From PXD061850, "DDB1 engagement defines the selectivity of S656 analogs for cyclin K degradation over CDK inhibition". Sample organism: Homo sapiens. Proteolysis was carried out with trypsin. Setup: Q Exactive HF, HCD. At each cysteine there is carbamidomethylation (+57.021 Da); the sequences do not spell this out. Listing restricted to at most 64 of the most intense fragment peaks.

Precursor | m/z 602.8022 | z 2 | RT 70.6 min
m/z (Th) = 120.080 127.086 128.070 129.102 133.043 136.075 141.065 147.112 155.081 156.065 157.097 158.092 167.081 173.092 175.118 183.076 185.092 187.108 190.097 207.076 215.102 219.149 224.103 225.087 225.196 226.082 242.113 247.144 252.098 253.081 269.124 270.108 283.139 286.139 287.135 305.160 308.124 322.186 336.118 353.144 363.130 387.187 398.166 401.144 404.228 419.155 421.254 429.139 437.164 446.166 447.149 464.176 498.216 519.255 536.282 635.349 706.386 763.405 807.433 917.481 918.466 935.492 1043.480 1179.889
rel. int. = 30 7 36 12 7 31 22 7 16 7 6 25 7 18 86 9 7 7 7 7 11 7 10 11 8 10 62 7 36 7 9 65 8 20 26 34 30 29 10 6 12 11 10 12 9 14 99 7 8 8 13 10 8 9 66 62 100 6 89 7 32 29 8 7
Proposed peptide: (+26.02)-ENQTAVDVFR
Conf.: 90%
PTMs: an acetaldehyde adduct on the N-terminus | Theoretical neutral mass: 1203.5884 Da | Explained intensity: 73% | Cleavages seen: 9 of 9 | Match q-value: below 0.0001 | Protein match: GTP-binding protein Rheb (RHEB, Q15382) | Protein positions: 152-161 | Precursor neutral mass: 1203.590 Da | Stretches of unproven order: none
Peak assignments:
120.080 → immonium F
128.070 → a1
155.081 → int. TA-H2O
156.065 → b1
158.092 → y1-NH3
173.092 → int. TA
175.118 → y1
187.108 → int. VD-CO
215.102 → int. VD
219.149 → int. VF-CO
242.113 → a2
247.144 → int. VF
252.098 → b2-H2O
253.081 → b2-NH3
270.108 → b2
286.139 → int. AVD
305.160 → y2-NH3
322.186 → y2
387.187 → int. TAVD
398.166 → b3
421.254 → y3
519.255 → y4-NH3
536.282 → y4
635.349 → y5
706.386 → y6
807.433 → y7
917.481 → y8-H2O
918.466 → y8-NH3
935.492 → y8